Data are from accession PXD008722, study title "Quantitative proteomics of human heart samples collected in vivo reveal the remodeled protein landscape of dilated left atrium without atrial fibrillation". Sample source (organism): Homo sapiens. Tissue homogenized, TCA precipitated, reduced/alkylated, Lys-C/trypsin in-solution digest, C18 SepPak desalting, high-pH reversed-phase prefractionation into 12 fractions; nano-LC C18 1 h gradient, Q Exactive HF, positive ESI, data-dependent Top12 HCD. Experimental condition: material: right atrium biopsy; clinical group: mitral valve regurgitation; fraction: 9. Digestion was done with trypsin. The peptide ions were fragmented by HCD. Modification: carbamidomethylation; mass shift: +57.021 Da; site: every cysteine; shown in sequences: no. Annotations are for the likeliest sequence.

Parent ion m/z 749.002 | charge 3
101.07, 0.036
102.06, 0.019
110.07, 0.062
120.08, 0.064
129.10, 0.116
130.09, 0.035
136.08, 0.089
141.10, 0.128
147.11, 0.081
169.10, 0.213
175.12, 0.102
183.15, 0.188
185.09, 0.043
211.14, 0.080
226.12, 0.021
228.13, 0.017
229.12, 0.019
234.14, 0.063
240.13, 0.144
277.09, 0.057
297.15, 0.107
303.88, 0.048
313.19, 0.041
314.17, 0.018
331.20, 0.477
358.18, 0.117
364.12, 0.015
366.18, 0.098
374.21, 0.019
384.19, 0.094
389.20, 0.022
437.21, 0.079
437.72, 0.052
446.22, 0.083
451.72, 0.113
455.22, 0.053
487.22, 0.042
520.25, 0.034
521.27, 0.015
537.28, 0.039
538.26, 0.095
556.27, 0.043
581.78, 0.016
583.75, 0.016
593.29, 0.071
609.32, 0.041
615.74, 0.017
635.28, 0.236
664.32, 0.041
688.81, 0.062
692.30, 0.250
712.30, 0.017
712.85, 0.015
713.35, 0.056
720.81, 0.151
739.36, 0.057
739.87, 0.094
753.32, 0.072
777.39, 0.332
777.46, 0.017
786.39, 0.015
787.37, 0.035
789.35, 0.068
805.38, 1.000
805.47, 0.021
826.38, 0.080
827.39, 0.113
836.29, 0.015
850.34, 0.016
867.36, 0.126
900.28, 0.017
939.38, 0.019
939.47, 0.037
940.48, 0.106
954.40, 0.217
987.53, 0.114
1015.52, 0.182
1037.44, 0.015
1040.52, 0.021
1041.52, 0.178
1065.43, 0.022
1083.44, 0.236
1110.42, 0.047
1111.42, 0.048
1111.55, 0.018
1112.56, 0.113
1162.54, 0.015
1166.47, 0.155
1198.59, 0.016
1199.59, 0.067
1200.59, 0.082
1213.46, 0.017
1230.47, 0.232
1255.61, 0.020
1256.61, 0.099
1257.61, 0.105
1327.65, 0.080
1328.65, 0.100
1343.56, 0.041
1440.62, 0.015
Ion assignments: 147.11: y1+ +K; 234.14: y2+ +S; 331.20: y3+ +P; 446.22: y4+ +D; 593.29: y5+ +F; 753.32: y6+ +C; 867.36: y7+ +N; 954.40: y8+ +S; 1083.44: y9+ +E; 1230.47: y10+ +M[Oxidation]; 615.74: y10++; 1343.56: y11+ +I; 1440.62: y12+ +P; 720.81: y12++; 520.25: b4+; 635.28: b5+ +N[Deamidated]; 692.30: b6+ +G; 805.38: b7+ +L; 451.72: b8++ +P; 1015.52: b9+ +I; 1162.54: b10+ +M[Oxidation]; 581.78: b10++; 129.10: y1-H2O+; 130.09: y1-NH3+; 313.19: y3-H2O+; 314.17: y3-NH3+; 850.34: y7-NH3+; 1065.43: y9-H2O+; 1166.47: y10-CH4SO+; 1213.46: y10-NH3+; 583.75: y10-CH4SO++; 688.81: y12-CH4SO++; 712.30: y12-NH3++; 787.37: b7-H2O+; 777.39: a7+; 987.53: a9+; 183.15: int(LP-CO); 185.09: int(PS); 211.14: int(LP); 277.09: int(M[Oxidation]E); 358.18: int(PIM[Oxidation]); 364.12: int(M[Oxidation]ES); 487.22: int(PIM[Oxidation]E); 102.06: imm(E); 120.08: imm(F); 136.08: imm(Y)
Possible peptides:
1) YREAN[Deamidated]GLPIM[Oxidation]ESNCFDPSK	99%
PTMs: deamidation on N5 and oxidation on M10; Bond coverage: 15 of 18; Protein: NADH dehydrogenase [ubiquinone] 1 beta subcomplex subunit 11, mitochondrial (NDUFB11, Q9NX14); Precursor neutral mass: 2243.984 Da; Order taken from the database: Y1-A4